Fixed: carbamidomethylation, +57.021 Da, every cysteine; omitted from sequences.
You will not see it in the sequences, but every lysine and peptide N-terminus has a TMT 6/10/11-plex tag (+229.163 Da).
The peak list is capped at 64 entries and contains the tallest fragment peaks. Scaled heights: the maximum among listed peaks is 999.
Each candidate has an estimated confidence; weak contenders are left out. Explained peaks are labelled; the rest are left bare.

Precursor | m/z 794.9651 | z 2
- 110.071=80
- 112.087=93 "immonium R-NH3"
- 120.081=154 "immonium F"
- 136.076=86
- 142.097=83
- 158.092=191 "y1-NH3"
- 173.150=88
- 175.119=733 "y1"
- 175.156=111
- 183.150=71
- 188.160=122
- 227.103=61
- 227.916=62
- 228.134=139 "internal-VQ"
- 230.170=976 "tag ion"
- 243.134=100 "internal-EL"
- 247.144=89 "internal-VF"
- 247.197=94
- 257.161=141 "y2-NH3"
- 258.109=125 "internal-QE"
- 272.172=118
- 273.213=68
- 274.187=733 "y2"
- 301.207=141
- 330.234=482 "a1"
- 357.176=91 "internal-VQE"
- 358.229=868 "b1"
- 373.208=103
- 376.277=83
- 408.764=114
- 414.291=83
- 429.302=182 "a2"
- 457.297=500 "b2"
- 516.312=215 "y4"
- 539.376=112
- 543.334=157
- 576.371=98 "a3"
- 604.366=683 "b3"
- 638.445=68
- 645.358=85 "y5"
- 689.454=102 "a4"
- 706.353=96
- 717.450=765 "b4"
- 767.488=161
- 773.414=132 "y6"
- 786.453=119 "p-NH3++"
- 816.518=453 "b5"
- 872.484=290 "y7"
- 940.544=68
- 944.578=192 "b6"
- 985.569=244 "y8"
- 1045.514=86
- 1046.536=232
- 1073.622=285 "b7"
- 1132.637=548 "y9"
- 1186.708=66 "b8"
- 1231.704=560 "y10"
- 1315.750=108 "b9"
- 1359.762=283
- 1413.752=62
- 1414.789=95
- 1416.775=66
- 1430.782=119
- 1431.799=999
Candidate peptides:
#1 QVFIVQELEVR [99%]
Formula: C70[13C]4H122N17[15N]O20 | Share of listed intensity explained: 72% | Cleavages seen: 10 of 10 | Taxon: Homo sapiens | Observed mass: 1587.916 Da | Stretches of unproven order: none

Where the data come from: Sample from Homo sapiens. Experimental condition: strain: HEK293; material: cell lysate; treatment: anti-myc co-immunoprecipitation (PMP22 bait); extract: anti-myc immunoprecipitate; method: TMT 6-plex, MudPIT LC-MS/MS. Digestion enzyme: trypsin. The fragmentation method was HCD.